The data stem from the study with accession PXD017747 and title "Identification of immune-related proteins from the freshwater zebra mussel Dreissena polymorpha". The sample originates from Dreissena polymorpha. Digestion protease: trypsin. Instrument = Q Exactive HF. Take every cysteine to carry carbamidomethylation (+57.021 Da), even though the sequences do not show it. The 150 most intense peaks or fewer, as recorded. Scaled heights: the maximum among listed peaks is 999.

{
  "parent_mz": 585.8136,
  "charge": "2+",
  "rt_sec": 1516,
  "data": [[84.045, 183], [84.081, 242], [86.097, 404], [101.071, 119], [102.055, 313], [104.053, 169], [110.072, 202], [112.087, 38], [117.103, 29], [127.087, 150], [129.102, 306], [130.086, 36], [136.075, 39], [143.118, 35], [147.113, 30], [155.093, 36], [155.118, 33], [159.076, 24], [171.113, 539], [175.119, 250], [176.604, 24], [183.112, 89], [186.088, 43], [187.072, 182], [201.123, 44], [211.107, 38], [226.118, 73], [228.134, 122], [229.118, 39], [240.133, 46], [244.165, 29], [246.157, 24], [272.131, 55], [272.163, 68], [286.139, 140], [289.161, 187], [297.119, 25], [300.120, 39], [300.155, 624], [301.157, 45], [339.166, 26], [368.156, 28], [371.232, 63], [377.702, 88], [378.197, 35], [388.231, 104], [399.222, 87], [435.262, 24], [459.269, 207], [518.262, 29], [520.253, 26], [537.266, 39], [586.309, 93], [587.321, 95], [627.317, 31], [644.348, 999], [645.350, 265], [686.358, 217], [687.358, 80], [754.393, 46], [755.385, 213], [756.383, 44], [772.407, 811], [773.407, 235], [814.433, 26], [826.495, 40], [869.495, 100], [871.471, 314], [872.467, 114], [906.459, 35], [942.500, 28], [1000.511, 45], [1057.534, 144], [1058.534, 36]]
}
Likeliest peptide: LGEVQGQAVNR
Confidence: firm
Calculated monoisotopic mass: 1169.6153 Da
Share of listed intensity explained: 72%
Protein: Myosin motor domain-containing protein (DPMN_000729, A0A9D4MHX9)
Residues: 1930-1940
Taxon: Dreissena polymorpha
Measured neutral mass: 1169.613 Da
Order not fixed by the main ion series: G6-Q7
Annotation: E-H2O immonium = 84.045, L/I immonium = 86.097, Q immonium = 101.071, E immonium = 102.055, R-NH3 immonium = 112.087, a2 = 143.118, int. GE-CO = 159.076, b2 = 171.113, y1 = 175.119, int. QG = 186.088, int. GE = 187.072, int. EV-CO = 201.123, int. EV-H2O = 211.107, int. VQ = 228.134, int. EV = 229.118, a3 = 272.163, int. GEV = 286.139, y2 = 289.161, b3 = 300.155, b3 isotope = 301.157, y7-NH3++ = 378.197, y3 = 388.231, b4 = 399.222, y4 = 459.269, y6-NH3 = 627.317, y6 = 644.348, y6 isotope = 645.350, y7-NH3 = 755.385, y7-NH3 isotope = 756.383, y7 = 772.407, y7 isotope = 773.407, y8 = 871.471, y8 isotope = 872.467, y9 = 1000.511, y10 = 1057.534, y10 isotope = 1058.534